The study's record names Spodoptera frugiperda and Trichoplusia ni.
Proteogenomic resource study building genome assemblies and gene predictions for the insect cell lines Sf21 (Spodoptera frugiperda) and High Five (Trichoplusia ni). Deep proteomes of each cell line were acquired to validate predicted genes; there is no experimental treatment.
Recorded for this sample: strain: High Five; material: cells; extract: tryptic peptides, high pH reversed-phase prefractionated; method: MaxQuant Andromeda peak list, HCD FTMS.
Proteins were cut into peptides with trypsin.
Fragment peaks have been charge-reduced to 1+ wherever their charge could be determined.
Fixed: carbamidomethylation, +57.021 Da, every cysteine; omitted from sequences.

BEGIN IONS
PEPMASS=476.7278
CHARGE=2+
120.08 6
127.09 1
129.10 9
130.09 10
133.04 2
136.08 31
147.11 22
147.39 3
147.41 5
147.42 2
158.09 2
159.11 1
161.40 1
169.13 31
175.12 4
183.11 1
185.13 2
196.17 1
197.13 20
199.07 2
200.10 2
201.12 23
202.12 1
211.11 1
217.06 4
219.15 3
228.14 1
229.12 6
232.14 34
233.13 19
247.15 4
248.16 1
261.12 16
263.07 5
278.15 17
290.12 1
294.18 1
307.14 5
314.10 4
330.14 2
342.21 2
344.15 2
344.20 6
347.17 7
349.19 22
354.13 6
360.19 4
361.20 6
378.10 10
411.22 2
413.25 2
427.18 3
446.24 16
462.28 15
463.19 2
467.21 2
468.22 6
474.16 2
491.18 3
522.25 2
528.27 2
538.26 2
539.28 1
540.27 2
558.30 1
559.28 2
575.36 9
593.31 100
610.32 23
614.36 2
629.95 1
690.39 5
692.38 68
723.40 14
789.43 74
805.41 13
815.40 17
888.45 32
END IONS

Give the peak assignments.
147.11: y1 +K, 278.15: y2 +M, 349.19: y3 +A, 462.28: y4 +L, 575.36: y5 +I, 690.39: y6 +D, 805.41: y7 +D, 263.07: b2 +M[Oxidation]D, 378.10: b3 +D, 491.18: b4 +I, 129.10: y1-H2O, 130.09: y1-NH3, 261.12: y2-NH3, 199.07: b2-CH4SO, 314.10: b3-CH4SO, 463.19: a4, 468.22: p-NH3++

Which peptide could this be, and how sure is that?
M[Oxidation]DDILAMK
P(correct): 99%
Other possibilities: n/a

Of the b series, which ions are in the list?
b2, b3 and b4.